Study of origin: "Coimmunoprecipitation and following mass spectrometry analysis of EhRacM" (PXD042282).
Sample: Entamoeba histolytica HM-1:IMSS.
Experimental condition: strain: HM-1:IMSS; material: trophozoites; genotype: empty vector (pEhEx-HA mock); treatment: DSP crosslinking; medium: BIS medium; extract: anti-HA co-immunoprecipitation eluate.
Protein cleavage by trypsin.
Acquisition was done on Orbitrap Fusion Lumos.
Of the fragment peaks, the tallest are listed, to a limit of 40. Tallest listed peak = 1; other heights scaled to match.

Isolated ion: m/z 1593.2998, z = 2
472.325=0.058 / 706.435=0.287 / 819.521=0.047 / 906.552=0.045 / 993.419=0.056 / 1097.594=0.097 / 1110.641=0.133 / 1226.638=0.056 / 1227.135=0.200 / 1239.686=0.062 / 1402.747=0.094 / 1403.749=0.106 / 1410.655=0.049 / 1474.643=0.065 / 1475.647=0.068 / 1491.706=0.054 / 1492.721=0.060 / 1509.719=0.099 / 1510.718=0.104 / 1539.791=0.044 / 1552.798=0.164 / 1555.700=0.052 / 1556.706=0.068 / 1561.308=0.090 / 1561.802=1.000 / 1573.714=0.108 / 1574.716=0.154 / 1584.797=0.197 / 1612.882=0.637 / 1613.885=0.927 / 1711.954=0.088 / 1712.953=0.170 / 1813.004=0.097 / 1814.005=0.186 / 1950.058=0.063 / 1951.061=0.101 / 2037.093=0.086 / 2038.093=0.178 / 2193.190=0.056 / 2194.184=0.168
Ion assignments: 472.33 y4+; 706.44 y6+; 819.52 y7+; 906.55 y8+; 1110.64 y10+; 1239.69 y11+; 1402.75 y12+; 1612.88 y14+; 1711.95 y15+; 1813.00 y16+; 1950.06 y17+; 2037.09 y18+; 2193.19 y20+; 1226.64 y23++; 993.42 b10+; 1474.64 b15+; 1573.71 b16+; 1410.66 b15-CH4SO+; 1509.72 b16-CH4SO+; 1555.70 b16-H2O+; 1561.31 precursor-CH4SO++; 1584.80 precursor-NH3++; 1403.75 y12+ isotope; 1475.65 b15+ isotope; 1510.72 b16-CH4SO+ isotope; 1556.71 b16-H2O+ isotope; 1574.72 b16+ isotope; 1613.89 y14+ isotope; 1712.95 y15+ isotope; 1814.01 y16+ isotope; 1951.06 y17+ isotope; 2038.09 y18+ isotope
Top hit: TTGIVM[+15.9949]DSGDGVSHTVPIYEGFSLPHAILR (probable, 90%)
PTMs: oxidation on M6 | Calculated mass: 3184.5863 Da | Precursor mass error: -0.4 ppm | Cleavages seen: 14 of 29